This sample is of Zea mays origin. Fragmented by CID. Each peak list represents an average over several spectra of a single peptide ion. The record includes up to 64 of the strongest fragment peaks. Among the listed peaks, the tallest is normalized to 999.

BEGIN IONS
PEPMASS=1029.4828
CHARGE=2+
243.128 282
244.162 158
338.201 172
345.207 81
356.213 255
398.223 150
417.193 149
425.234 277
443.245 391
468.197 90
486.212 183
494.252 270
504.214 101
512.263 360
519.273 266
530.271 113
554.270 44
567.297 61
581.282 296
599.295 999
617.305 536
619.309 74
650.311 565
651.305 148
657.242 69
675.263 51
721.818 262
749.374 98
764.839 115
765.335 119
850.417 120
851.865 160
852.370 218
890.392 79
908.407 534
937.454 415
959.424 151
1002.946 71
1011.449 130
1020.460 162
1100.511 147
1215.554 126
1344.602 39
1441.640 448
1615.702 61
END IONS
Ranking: {"EIISSSPEDYSTVMSSTPK": 0.99}
Modified residues: none | Molecular formula: C87H140N20O35S
Peak labels: {"y_2": 244.162, "y_3": 345.207, "y_5": 519.273, "y_6": 650.311, "y_7": 749.374, "y_8": 850.417, "y_9": 937.454, "y_10": 1100.511, "y_11": 1215.554, "y_12": 1344.602, "y_13": 1441.640, "y_14^2+": 764.839, "y_15": 1615.702, "y_16^2+": 851.865, "y_17^2+": 908.407, "b_2": 243.128, "b_3": 356.213, "b_4": 443.245, "b_5": 530.271, "b_6": 617.305, "b_3-18": 338.201, "b_4-18": 425.234, "b_5-18": 512.263, "b_6-18": 599.295, "precursor-18^2+": 1020.460, "y_6 13C": 651.305, "y_14^2+ 13C": 765.335, "y_16^2+ 13C": 852.370}